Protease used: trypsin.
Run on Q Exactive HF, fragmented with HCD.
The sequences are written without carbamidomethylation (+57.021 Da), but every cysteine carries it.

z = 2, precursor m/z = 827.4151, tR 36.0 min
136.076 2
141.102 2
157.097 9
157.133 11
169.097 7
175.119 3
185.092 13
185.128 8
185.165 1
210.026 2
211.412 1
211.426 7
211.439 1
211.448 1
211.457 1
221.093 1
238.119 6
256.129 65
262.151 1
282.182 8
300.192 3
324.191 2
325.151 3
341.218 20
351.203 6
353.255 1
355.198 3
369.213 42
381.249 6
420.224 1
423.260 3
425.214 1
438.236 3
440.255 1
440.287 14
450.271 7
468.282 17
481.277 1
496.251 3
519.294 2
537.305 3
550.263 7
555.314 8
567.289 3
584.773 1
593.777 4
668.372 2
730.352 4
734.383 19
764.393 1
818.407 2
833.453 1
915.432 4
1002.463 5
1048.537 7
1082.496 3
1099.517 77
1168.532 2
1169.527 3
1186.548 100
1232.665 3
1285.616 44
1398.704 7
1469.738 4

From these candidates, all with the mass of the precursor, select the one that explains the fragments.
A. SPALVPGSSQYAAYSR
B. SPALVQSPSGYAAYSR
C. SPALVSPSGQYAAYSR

C fits best. Matches among the b and y ions: 15 for A, 15 for B and 20 for C.

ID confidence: 99%
Interpreted peaks:
ion	m/z
y1	175.119
y2	262.151
y3	425.214
y4	496.251
y5	567.289
y6	730.352
y8	915.432
y9	1002.463
y10	1099.517
y10²⁺	550.263
y11	1186.548
y11²⁺	593.777
y12	1285.616
y13	1398.704
y14	1469.738
b2	185.092
b3	256.129
b4	369.213
b5	468.282
b6	555.314
y10-NH3	1082.496
y11-H2O	1168.532
y11-NH3	1169.527
y11-H2O²⁺	584.773
b3-H2O	238.119
b4-H2O	351.203
b5-H2O	450.271
b6-H2O	537.305
a2	157.097
a4	341.218
a5	440.287
precursor-H2O²⁺	818.407
int(PA-CO)	141.102
int(AL-CO)	157.133
int(PA)	169.097
int(AL)	185.128
int(PAL)	282.182
int(LVS)	300.192
int(PALV)	381.249
imm Y	136.076